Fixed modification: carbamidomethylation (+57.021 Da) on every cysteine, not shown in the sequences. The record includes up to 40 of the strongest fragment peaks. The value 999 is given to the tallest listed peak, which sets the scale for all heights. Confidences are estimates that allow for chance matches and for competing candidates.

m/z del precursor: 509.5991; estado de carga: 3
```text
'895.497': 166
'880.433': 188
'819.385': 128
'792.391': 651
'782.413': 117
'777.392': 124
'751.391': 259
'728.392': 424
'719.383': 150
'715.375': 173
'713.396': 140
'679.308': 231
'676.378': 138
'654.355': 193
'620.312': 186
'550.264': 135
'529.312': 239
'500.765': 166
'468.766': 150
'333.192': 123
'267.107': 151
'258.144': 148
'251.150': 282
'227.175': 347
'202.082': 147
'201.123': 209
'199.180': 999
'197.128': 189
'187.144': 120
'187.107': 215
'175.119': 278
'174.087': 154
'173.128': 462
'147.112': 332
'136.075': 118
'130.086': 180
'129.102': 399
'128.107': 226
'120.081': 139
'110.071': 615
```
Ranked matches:
  VTNSTELQHQLEK (confidence 90%)
Formula: C64H107N19O24; Error: +1.2 ppm; Matched intensity: 29%; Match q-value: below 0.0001; Order not shown by the fragments: V1-T2, N3-E6, H9-E12
Annotation:
110.071	imm(H)
173.128	a2
129.102	y1-H2O
147.112	y1
201.123	b2
654.355	y5
130.086	y1-NH3
895.497	y7
258.144	y2-H2O
782.413	y6

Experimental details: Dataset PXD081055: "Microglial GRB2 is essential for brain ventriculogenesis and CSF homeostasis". The specimen is from Mus musculus. Recorded for this sample: material: whole brain; genotype: wild type (Grb2 fl/fl control). For digestion, trypsin was used. MS instrument: Q Exactive Plus | fragmentation: HCD.